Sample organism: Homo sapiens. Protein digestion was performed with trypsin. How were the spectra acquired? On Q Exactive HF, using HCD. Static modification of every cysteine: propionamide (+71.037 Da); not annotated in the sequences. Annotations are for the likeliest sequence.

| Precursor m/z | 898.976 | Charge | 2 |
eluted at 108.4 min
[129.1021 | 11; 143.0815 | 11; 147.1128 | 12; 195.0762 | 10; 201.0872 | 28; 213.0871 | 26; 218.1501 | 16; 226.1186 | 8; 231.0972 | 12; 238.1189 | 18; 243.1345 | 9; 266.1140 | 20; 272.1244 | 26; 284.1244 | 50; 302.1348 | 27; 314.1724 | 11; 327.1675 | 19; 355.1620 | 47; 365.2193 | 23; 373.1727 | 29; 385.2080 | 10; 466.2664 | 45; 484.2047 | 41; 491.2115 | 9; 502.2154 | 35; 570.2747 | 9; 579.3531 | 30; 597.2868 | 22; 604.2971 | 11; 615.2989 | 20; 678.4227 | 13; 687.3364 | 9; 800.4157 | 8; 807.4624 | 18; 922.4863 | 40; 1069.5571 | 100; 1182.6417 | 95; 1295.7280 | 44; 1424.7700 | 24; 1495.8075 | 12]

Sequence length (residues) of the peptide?
It has 16 residues.

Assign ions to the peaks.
{"y1-H2O": 129.10, "internal-AA": 143.08, "y1": 147.11, "internal-AE": 201.09, "b2-H2O": 213.09, "y2": 218.15, "b2": 231.10, "internal-EI": 243.13, "internal-AAE": 272.12, "b3-H2O": 284.12, "b3": 302.13, "internal-AEI": 314.17, "b4-H2O": 355.16, "y3": 365.22, "b4": 373.17, "internal-AAEI": 385.21, "y4": 466.27, "b5-H2O": 484.20, "internal-FDEV": 491.21, "b5": 502.22, "y5": 579.35, "b6-H2O": 597.29, "b6": 615.30, "y6": 678.42, "y7": 807.46, "y8": 922.49, "y9": 1069.56, "y10": 1182.64, "y11": 1295.73, "y12": 1424.77, "y13": 1495.81}

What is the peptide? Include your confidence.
{"ETAAEILFDEVLTFAK": "very strong, 99%"}